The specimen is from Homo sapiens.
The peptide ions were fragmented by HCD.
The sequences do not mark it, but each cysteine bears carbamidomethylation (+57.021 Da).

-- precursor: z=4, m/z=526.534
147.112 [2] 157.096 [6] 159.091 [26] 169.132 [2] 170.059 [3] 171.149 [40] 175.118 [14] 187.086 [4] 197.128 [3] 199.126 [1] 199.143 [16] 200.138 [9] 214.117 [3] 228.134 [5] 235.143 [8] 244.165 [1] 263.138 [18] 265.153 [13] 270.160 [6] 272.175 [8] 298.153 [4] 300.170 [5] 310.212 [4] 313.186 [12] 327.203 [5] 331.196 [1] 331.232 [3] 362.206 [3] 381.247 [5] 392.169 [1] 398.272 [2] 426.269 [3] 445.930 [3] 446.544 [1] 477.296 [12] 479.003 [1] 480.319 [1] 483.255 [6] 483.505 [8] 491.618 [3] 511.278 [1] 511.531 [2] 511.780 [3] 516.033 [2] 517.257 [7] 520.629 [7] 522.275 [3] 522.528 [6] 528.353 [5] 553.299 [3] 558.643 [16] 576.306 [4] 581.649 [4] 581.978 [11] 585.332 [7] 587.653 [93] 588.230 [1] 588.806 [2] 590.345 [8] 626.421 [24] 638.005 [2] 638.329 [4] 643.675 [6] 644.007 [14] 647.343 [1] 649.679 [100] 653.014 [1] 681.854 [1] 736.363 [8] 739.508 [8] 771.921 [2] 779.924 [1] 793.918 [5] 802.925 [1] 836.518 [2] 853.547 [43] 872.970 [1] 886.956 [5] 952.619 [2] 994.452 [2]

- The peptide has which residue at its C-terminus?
  Arginine, written R.

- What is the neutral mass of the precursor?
  The expression (m/z − 1.00728) × 4 evaluates to 2102.107 Da.

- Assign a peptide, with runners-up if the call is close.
  (+43.01)-LWSNSHRPELVRPALER
Conf.: 0.99

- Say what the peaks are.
    175.118 y1
  585.332 y5
  477.296 y8++
  590.345 y10++
  445.930 y11+++
  491.618 y12+++
  520.629 y13+++
  558.643 y14+++
  587.653 y15+++
  649.679 y16+++
  157.096 b1
  643.675 b16+++
  771.921 y13-NH3++
  522.275 precursor-NH3++++
  159.091 imm W
  522.528 precursor-NH3++++ M+1
  644.007 b16+++ M+1

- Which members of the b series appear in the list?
  b1 and b16.

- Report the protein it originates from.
  Aldo-keto reductase family 1 member C2 (AKR1C2, P52895), residues 85 to 101.